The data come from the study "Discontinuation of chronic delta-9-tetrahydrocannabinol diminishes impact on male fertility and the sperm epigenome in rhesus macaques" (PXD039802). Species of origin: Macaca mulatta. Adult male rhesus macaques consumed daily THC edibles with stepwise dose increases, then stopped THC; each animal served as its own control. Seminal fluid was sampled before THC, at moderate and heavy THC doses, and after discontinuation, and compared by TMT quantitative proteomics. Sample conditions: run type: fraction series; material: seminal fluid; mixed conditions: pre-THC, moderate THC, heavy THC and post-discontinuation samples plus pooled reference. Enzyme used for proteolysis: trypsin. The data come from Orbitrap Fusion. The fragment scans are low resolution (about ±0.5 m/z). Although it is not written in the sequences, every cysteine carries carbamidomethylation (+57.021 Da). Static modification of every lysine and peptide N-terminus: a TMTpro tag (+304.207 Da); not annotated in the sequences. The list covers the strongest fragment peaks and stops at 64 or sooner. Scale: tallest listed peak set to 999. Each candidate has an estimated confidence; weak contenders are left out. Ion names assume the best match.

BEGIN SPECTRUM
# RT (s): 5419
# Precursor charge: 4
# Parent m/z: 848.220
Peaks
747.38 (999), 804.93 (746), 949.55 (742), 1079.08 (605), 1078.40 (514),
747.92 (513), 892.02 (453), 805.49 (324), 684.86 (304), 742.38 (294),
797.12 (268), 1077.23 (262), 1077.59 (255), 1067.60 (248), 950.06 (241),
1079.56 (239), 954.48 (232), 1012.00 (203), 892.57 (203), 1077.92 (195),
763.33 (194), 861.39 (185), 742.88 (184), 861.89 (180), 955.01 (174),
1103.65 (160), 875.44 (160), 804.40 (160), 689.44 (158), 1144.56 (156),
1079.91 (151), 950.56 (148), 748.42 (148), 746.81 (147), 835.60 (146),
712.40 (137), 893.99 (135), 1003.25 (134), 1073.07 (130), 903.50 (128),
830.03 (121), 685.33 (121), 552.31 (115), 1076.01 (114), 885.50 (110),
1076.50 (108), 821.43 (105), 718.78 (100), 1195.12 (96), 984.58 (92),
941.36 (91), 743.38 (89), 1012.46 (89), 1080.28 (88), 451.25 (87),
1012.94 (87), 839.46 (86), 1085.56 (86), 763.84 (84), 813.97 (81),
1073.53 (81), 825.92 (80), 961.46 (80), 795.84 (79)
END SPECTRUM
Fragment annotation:
451.25	y1 +K
712.40	y3 +TC
875.44	y4 +Y
747.38	y7^2 +GKE
804.93	y8^2 +N
689.44	b4
903.50	b6 +LT
1103.65	b8 +VT
684.86	b10^2 +HQ
742.38	b11^2 +D
835.60	b12^2 +W
892.02	b13^2 +L
885.50	b6-H2O
984.58	b7-H2O
Match: VVSVLTVTHQDWLNGKEYTCK (90%)
Modifications: only the fixed ones; Molecular formula: C134[13C]21H248N32[15N]6O43S; Bond coverage: 11 of 20; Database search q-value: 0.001; Observed mass: 3388.851 Da